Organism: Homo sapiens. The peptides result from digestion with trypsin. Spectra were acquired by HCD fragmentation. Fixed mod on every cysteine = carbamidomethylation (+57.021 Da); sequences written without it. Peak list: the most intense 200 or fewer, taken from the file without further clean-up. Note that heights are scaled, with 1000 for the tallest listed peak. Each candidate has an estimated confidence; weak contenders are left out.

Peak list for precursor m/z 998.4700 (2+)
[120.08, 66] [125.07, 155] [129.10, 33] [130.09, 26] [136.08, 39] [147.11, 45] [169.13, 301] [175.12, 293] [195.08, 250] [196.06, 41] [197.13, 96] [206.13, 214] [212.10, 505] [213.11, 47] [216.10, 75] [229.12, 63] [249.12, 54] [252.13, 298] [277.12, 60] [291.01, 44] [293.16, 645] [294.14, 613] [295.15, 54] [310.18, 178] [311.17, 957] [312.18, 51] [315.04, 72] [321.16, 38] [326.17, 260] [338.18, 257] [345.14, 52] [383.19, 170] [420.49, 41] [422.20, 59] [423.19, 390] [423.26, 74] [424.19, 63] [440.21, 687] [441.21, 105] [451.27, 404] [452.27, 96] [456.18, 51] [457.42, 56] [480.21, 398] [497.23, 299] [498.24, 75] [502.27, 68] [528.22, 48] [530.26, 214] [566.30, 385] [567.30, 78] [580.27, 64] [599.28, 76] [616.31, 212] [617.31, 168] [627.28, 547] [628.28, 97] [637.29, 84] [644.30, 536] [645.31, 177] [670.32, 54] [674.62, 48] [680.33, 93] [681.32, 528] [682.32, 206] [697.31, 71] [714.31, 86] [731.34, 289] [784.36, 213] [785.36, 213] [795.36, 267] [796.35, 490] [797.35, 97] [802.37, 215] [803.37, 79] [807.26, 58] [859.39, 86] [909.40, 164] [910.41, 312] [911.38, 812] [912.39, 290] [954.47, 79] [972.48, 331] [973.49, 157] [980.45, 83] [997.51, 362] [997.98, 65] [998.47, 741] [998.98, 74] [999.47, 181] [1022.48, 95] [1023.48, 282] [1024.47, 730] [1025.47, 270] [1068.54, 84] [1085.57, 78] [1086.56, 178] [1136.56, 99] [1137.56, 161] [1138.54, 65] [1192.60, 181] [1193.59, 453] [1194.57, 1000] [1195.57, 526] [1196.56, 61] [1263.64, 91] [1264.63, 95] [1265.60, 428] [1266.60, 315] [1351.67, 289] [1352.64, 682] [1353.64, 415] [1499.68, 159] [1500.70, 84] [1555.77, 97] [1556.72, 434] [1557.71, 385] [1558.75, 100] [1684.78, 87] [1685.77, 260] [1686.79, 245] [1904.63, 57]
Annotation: 175.12 [y1 +R], 338.18 [y2 +Y], 451.27 [y3 +L], 566.30 [y4 +D], 681.32 [y5 +N[Deamidated]], 796.35 [y6 +D], 911.38 [y7 +D], 1024.47 [y8 +I], 1137.56 [y9 +L], 1194.57 [y10 +G], 1265.60 [y11 +A], 1352.64 [y12 +S], 1499.68 [y13 +F], 1556.72 [y14 +G], 1685.77 [y15 +E], 212.10 [b2 +NP], 311.17 [b3 +V], 440.21 [b4 +E], 497.23 [b5 +G], 644.30 [b6 +F], 731.34 [b7 +S], 802.37 [b8 +A], 859.39 [b9 +G], 972.48 [b10 +L], 1085.57 [b11 +I], 321.16 [y2-NH3], 195.08 [b2-NH3], 293.16 [b3-H2O], 294.14 [b3-NH3], 422.20 [b4-H2O], 423.19 [b4-NH3], 480.21 [b5-NH3], 627.28 [b6-NH3], 714.31 [b7-NH3], 784.36 [b8-H2O], 954.47 [b10-H2O], 1068.54 [b11-NH3], 616.31 [a6], 998.47 [precursor²⁺], 169.13 [PV-CO internal], 197.13 [PV internal], 216.10 [SAG internal], 229.12 [VE internal], 326.17 [PVE internal], 383.19 [PVEG internal], 530.26 [PVEGF internal], 120.08 [imm(F)], 136.08 [imm(Y)], 213.11 [b2 isotope], 295.15 [b3-NH3 isotope], 312.18 [b3 isotope], 424.19 [b4-NH3 isotope], 441.21 [b4 isotope], 452.27 [y3 isotope], 498.24 [b5 isotope], 617.31 [a6 isotope], 628.28 [b6-NH3 isotope], 645.31 [b6 isotope], 682.32 [y5 isotope], 785.36 [b8-H2O isotope], 797.35 [y6 isotope], 803.37 [b8 isotope], 912.39 [y7 isotope], 973.49 [b10 isotope], 998.98 [precursor²⁺ isotope], 1025.47 [y8 isotope], 1195.57 [y10 isotope], 1266.60 [y11 isotope], 1353.64 [y12 isotope], 1500.70 [y13 isotope], 1686.79 [y15 isotope]
Leading candidate: NPVEGFSAGLIDDN[Deamidated]DLYR
P(correct): 99%
Calculated monoisotopic mass: 1994.9222 Da; Bond coverage: 16 of 17; Source protein: Ubiquitin-conjugating enzyme E2 G1 (UBE2G1, P62253); Residues: 20-37; Precursor neutral mass: 1994.925 Da; Order not shown by the fragments: N1-P2